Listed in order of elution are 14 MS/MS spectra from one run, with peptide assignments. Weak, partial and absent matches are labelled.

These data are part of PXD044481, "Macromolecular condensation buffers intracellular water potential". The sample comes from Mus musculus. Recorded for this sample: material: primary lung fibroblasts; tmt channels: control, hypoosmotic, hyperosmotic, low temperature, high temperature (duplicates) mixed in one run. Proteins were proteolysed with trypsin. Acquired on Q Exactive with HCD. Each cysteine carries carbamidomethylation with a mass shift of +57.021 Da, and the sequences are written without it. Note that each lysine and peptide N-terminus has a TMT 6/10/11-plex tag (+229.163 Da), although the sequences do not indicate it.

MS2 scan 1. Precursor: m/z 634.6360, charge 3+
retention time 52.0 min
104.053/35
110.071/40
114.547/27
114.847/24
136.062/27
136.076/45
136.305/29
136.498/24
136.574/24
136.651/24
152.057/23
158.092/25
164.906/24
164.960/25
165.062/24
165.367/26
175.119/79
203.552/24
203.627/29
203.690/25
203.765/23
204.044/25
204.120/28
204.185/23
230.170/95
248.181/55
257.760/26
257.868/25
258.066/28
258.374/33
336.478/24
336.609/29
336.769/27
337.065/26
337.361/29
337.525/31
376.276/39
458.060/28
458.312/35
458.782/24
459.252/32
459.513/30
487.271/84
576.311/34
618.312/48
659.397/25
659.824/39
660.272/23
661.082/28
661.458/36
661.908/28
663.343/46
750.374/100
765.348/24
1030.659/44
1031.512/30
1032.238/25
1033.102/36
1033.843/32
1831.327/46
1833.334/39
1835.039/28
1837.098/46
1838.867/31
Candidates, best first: {"EQMM[Oxidation]NSSVSSGSGSLR": "strong"}
Bond coverage: 7 of 15; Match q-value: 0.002; Precursor neutral mass: 1900.886 Da
Peak labels: immonium M (104.053); y1-NH3 (158.092); y1 (175.119); tag ion (230.170); b2 (487.271); y6 (576.311); b3 (618.312); y7 (663.343); y8 (750.374); b4 (765.348)

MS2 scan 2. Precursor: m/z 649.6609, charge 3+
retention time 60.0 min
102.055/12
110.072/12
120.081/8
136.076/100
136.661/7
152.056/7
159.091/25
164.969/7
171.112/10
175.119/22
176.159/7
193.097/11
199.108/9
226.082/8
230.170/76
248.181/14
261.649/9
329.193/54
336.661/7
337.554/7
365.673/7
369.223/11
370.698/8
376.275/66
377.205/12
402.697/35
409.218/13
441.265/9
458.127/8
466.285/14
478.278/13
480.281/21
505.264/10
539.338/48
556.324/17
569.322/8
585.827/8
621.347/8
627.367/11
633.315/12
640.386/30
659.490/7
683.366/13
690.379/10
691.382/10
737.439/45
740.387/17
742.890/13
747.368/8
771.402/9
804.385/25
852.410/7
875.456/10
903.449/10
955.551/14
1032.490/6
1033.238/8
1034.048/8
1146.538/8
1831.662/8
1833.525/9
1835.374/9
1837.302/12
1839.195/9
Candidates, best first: {"M[Oxidation]QQNGYENPTYK": "very strong"}
Bond coverage: 8 of 11; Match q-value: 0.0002; Precursor neutral mass: 1945.961 Da
Peak labels: immonium E (102.055); immonium Y (136.076); tag ion (230.170); y4²⁺ (369.223); y1 (376.275); b1 (377.205); b2-CH4SO (441.265); b2 (505.264); y2 (539.338); b3-CH4SO (569.322); y3 (640.386); b4-CH4SO (683.366); y4 (737.439); b5-CH4SO (740.387); b4 (747.368); b5 (804.385); b6-CH4SO (903.449); b7-CH4SO (1032.490); b8-CH4SO (1146.538)

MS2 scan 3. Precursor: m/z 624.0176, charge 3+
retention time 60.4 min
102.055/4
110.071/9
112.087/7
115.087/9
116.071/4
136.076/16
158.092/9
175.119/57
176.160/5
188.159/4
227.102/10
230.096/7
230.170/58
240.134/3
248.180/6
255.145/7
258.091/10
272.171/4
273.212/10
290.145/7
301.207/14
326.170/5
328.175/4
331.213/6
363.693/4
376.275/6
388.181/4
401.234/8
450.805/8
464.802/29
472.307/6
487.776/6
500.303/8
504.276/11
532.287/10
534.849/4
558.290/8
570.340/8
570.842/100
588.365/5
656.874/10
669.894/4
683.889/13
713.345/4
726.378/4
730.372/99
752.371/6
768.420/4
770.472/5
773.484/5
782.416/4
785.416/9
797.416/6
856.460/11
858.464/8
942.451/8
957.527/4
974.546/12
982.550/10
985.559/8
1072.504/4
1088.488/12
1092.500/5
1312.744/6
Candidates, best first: {"APCPAAVPSEERK": "strong"}
Bond coverage: 7 of 12; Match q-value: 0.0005; Precursor neutral mass: 1869.031 Da
Peak labels: immonium E (102.055); immonium R-NH3 (112.087); tag ion (230.170); a1 (273.212); b1 (301.207); y3²⁺ (331.213); y1 (376.275); y6²⁺ (487.776); b3 (558.290); y10²⁺ (656.874); b5 (726.378); y12²⁺ (785.416); b6 (797.416); y6-NH3 (957.527); y6 (974.546); y10 (1312.744)

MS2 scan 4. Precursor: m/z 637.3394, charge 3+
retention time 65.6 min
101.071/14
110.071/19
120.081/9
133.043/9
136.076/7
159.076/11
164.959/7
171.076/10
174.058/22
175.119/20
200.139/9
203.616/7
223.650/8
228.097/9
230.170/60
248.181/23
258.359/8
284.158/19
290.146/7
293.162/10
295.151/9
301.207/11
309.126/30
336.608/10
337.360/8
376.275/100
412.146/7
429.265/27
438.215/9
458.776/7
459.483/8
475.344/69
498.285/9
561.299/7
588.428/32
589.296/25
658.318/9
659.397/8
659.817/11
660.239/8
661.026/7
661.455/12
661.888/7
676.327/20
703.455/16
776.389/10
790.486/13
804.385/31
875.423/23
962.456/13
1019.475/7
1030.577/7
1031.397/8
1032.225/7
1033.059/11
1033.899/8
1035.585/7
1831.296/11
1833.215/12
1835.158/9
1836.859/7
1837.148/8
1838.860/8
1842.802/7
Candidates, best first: {"AQCSQASGTSDLVK": "very strong"}
Bond coverage: 13 of 13; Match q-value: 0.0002; Precursor neutral mass: 1908.996 Da
Peak labels: immonium Q (101.071); immonium C(cam) (133.043); int. AS (159.076); tag ion (230.170); b1 (301.207); y1 (376.275); b2 (429.265); y2 (475.344); a3 (561.299); y3 (588.428); b3 (589.296); b4-H2O (658.318); b4 (676.327); y4 (703.455); a5 (776.389); y5 (790.486); b5 (804.385); b6 (875.423); b7 (962.456); b8 (1019.475); y8 (1035.585)

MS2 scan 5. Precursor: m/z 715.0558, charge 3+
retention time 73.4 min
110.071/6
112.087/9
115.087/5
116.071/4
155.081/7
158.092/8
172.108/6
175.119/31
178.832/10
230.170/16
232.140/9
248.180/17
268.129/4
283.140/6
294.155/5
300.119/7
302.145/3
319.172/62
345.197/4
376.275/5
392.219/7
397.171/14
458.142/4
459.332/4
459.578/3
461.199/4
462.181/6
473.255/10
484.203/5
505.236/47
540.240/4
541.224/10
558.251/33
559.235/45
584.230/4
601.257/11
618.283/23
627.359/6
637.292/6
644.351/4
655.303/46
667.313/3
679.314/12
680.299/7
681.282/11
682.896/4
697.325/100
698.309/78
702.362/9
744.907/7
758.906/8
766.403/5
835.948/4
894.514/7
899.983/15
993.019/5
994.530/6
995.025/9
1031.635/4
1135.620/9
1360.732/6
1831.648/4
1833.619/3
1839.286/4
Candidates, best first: {"DGAPGRPGAPGSPGLPGQIGR": "very strong"}
Bond coverage: 10 of 20; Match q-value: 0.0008; Precursor neutral mass: 2142.146 Da
Peak labels: immonium R-NH3 (112.087); y1-NH3 (158.092); y1 (175.119); tag ion (230.170); y2 (232.140); b1 (345.197); b6²⁺ (392.219); b3 (473.255); y6 (627.359); b14²⁺ (702.362); b15²⁺ (758.906); b6-NH3 (766.403); b17²⁺ (835.948); y9 (894.514); y12 (1135.620); y15 (1360.732)

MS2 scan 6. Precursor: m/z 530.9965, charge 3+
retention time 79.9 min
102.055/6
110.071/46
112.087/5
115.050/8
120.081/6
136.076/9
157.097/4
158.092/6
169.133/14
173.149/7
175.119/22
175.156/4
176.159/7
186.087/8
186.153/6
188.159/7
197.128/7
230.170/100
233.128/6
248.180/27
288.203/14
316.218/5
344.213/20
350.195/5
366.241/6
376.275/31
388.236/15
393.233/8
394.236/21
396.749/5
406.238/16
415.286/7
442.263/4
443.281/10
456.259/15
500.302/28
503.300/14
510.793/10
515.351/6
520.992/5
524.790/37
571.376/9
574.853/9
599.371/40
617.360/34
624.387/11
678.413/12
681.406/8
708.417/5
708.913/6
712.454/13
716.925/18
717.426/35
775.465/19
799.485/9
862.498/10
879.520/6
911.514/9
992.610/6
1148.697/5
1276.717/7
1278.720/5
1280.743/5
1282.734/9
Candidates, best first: {"NVGVISPYRK": "very strong"}
Bond coverage: 7 of 9; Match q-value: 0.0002; Precursor neutral mass: 1589.968 Da
Peak labels: immonium R-NH3 (112.087); immonium Y (136.076); tag ion (230.170); a1 (316.218); b1 (344.213); y1 (376.275); y4-NH3²⁺ (388.236); y4²⁺ (396.749); a2 (415.286); b2 (443.281); b3 (500.302); y2-NH3 (515.351); a4 (571.376); y8²⁺ (574.853); b4 (599.371); y9²⁺ (624.387); y3-NH3 (678.413); b5 (712.454); y4-NH3 (775.465); b6 (799.485); y5-NH3 (862.498); y5 (879.520); y6 (992.610); y8 (1148.697)

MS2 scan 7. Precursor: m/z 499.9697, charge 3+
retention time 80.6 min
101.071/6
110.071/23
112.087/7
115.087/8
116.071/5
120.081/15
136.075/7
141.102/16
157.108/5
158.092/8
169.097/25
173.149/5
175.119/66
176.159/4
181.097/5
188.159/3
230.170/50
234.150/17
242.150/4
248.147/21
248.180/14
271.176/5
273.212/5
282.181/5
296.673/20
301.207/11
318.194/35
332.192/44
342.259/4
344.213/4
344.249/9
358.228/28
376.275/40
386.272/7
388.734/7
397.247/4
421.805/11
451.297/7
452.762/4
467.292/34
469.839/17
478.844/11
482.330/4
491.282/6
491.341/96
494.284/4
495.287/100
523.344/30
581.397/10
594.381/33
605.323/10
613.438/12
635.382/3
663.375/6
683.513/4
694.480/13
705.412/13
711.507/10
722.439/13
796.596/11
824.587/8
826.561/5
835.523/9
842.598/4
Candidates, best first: {"AGHPALQAFK": "very strong"}
Bond coverage: 9 of 9; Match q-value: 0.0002; Precursor neutral mass: 1496.887 Da
Peak labels: immonium Q (101.071); immonium H (110.071); immonium F (120.081); int. PA-CO (141.102); int. PA (169.097); tag ion (230.170); int. LQ (242.150); b3²⁺ (248.147); a1 (273.212); int. PAL (282.181); b4²⁺ (296.673); b1 (301.207); b5²⁺ (332.192); b2 (358.228); y1 (376.275); b6²⁺ (388.734); b7²⁺ (452.762); a3 (467.292); b3 (495.287); y2 (523.344); y3 (594.381); a5 (635.382); b5 (663.375); y4-NH3 (705.412); y4 (722.439); y5 (835.523)

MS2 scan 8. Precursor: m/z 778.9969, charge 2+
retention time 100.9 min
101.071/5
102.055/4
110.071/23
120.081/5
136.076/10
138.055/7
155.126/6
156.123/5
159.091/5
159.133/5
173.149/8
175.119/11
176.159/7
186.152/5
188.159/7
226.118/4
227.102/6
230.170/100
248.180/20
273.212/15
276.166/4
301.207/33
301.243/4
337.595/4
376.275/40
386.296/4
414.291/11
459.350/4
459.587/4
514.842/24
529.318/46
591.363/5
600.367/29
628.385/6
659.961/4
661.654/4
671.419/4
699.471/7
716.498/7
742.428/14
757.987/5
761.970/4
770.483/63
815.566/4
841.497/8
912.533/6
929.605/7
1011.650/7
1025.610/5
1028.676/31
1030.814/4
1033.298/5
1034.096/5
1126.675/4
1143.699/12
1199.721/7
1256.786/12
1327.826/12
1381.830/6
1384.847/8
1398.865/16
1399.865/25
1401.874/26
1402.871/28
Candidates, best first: {"ALDVNVALRK": "very strong"}
Bond coverage: 9 of 9; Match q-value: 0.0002; Precursor neutral mass: 1555.979 Da
Peak labels: tag ion (230.170); a1 (273.212); b1 (301.207); y1 (376.275); a2 (386.296); b2 (414.291); y7²⁺ (514.842); b3 (529.318); b9²⁺ (591.363); b4 (628.385); y4-NH3 (699.471); y4 (716.498); b5 (742.428); parent-NH3²⁺ (770.483); y5 (815.566); b6 (841.497); b7 (912.533); y6 (929.605); y7-NH3 (1011.650); b8 (1025.610); y7 (1028.676); y8-NH3 (1126.675); y8 (1143.699); y9 (1256.786)

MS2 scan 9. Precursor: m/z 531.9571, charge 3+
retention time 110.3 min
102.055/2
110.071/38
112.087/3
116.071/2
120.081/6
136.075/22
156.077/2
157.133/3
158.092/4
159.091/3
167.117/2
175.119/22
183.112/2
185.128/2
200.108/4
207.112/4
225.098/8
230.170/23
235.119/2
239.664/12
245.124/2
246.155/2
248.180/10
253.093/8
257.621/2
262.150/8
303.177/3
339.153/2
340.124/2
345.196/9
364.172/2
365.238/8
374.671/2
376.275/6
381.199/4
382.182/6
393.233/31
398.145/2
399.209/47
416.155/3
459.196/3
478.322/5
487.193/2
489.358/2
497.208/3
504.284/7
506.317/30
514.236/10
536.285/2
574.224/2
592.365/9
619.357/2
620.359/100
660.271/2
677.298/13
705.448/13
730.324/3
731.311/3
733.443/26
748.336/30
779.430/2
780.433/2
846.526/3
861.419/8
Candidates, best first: {"YINILAYDHSR": "very strong"}
Bond coverage: 10 of 10; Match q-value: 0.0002; Precursor neutral mass: 1592.849 Da
Peak labels: immonium H (110.071); immonium R-NH3 (112.087); immonium Y (136.075); int. LA-CO (157.133); y1-NH3 (158.092); y1 (175.119); int. LA (185.128); y3²⁺ (200.108); int. HS (225.098); tag ion (230.170); y2-NH3 (245.124); int. DH (253.093); y4²⁺ (257.621); y2 (262.150); y5²⁺ (339.153); int. DHS (340.124); a1 (365.238); y6²⁺ (374.671); y3-H2O (381.199); y3-NH3 (382.182); b1 (393.233); y3 (399.209); int. YDH (416.155); a2 (478.322); int. AYDH (487.193); y4-NH3 (497.208); b2 (506.317); y4 (514.236); a3 (592.365); b3 (620.359); y5-NH3 (660.271); y5 (677.298); a4 (705.448); y6-H2O (730.324); y6-NH3 (731.311); b4 (733.443); y6 (748.336); b5 (846.526); y7 (861.419)

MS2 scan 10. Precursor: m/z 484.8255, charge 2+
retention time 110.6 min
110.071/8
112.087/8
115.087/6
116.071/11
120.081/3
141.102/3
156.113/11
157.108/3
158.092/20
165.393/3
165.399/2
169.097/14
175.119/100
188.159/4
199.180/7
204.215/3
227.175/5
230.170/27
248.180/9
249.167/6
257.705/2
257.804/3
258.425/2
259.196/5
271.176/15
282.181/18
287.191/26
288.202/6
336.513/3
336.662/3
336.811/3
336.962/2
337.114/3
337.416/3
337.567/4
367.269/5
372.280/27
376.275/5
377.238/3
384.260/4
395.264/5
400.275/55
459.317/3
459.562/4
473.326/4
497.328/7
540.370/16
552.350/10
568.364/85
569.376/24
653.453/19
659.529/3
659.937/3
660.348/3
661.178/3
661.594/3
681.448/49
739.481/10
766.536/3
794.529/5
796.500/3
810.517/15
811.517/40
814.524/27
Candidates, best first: {"GLPALLR": "weak", "GIPALLR": "weak"}
Precursor neutral mass: 967.636 Da
Peak labels for the first candidate: immonium R-NH3 (112.087); int. PA-CO (141.102); y1-H2O (157.108); y1-NH3 (158.092); int. PA (169.097); y1 (175.119); int. LL-CO (199.180); int. LL (227.175); tag ion (230.170); a1 (259.196); y2-NH3 (271.176); int. LPA (282.181); b1 (287.191); y2 (288.202); a2 (372.280); y3-NH3 (384.260); int. LPAL (395.264); b2 (400.275); b3 (497.328); a4 (540.370); y5-NH3 (552.350); b4 (568.364); y5 (569.376); a5 (653.453); b5 (681.448); a6 (766.536); b6 (794.529)

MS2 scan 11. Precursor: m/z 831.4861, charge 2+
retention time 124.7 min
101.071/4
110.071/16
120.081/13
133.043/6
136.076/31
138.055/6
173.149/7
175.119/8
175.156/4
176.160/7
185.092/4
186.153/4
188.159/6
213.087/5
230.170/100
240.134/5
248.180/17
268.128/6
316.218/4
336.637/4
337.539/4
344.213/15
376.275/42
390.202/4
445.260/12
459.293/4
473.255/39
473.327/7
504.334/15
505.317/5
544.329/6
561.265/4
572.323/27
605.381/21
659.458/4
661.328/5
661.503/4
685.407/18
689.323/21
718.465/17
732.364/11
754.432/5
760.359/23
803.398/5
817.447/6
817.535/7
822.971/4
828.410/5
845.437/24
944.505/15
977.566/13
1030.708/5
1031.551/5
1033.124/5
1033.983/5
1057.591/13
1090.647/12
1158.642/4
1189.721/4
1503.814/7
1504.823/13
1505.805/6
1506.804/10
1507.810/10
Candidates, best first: {"NEVLCVLTQK": "very strong"}
Bond coverage: 9 of 9; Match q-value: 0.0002; Precursor neutral mass: 1660.958 Da
Peak labels: immonium Q (101.071); immonium C(cam) (133.043); tag ion (230.170); a1 (316.218); b1 (344.213); y1 (376.275); a2 (445.260); b2 (473.255); y2 (504.334); a3 (544.329); b3 (572.323); y3 (605.381); b4 (685.407); y4 (718.465); a5 (817.447); y5 (817.535); parent-NH3²⁺ (822.971); b5-NH3 (828.410); b5 (845.437); b6 (944.505); y6 (977.566); b7 (1057.591); y7 (1090.647); b8 (1158.642); y8 (1189.721)

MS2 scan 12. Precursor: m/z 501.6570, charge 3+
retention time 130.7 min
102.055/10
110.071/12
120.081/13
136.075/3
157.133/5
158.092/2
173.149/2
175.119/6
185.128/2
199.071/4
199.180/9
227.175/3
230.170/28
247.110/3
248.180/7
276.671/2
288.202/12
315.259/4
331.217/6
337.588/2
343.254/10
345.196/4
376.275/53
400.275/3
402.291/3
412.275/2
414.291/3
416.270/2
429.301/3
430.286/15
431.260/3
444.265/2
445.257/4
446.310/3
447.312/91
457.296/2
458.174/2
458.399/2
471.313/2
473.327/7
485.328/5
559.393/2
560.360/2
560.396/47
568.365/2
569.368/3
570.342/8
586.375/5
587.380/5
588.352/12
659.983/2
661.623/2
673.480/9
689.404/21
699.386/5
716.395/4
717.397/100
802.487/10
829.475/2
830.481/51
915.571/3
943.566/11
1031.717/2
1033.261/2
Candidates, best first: {"LGTSELLLAK": "very strong"}
Bond coverage: 8 of 9; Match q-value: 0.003; Precursor neutral mass: 1501.949 Da
Peak labels: immonium E (102.055); int. LA-CO (157.133); int. LA (185.128); int. LL-CO (199.180); int. LL (227.175); tag ion (230.170); a1 (315.259); b1 (343.254); y1 (376.275); b2 (400.275); y2-H2O (429.301); y2-NH3 (430.286); y2 (447.312); a3 (473.327); a4 (560.360); y3 (560.396); b4-H2O (570.342); b4 (588.352); y4 (673.480); a5 (689.404); b5-H2O (699.386); b5 (717.397); a6 (802.487); b6 (830.481); a7 (915.571); b7 (943.566)

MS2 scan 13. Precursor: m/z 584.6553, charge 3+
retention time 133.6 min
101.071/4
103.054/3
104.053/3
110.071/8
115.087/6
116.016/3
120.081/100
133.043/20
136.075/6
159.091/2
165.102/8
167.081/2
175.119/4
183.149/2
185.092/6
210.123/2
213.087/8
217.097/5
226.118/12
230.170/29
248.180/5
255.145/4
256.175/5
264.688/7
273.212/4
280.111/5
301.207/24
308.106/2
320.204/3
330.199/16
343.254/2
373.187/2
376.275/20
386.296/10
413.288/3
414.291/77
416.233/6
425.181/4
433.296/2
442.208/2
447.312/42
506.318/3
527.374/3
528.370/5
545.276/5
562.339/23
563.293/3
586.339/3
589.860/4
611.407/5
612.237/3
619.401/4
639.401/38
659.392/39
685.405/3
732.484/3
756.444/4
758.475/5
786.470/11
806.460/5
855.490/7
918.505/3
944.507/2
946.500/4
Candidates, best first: {"AIPQFCFPDAK": "very strong"}
Bond coverage: 9 of 10; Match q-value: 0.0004; Precursor neutral mass: 1750.944 Da
Peak labels: immonium Q (101.071); immonium F (120.081); immonium C(cam) (133.043); int. PD-CO (185.092); int. PD (213.087); int. PQ (226.118); tag ion (230.170); a1 (273.212); int. FC-CO (280.111); b1 (301.207); int. FC (308.106); y4²⁺ (330.199); int. PQF (373.187); y1 (376.275); a2 (386.296); b2 (414.291); y2 (447.312); y3 (562.339); a4 (611.407); b4 (639.401); y4 (659.392); a5 (758.475); b5 (786.470); y5 (806.460); a6 (918.505); b6 (946.500)

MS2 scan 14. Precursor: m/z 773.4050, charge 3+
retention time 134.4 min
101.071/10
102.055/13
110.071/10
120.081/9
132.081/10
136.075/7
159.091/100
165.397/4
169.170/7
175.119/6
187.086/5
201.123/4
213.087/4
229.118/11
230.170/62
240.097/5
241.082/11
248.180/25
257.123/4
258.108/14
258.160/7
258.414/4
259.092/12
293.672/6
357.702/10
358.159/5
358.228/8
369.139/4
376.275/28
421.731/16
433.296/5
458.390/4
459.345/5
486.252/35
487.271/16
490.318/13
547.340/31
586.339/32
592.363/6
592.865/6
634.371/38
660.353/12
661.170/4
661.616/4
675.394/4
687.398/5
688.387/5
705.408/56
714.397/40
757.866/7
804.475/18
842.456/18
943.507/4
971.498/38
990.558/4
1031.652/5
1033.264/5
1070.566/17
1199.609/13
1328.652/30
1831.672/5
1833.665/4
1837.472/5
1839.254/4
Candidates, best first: {"QEVQQEVEEWVASGNK": "very strong"}
Bond coverage: 15 of 15; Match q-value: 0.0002; Precursor neutral mass: 2317.193 Da
Peak labels: immonium Q (101.071); immonium E (102.055); immonium W (159.091); int. EV-CO (201.123); int. EV (229.118); tag ion (230.170); int. QE-H2O (240.097); int. EE-H2O (241.082); int. QQ (257.123); int. QE (258.108); int. EE (259.092); int. EVE (358.159); b1 (358.228); y1 (376.275); b2 (487.271); y2 (490.318); y3 (547.340); b3 (586.339); y4 (634.371); y5-H2O (687.398); y5-NH3 (688.387); y5 (705.408); b4 (714.397); y6 (804.475); b5 (842.456); a6 (943.507); b6 (971.498); y7 (990.558); b7 (1070.566); b8 (1199.609); b9 (1328.652)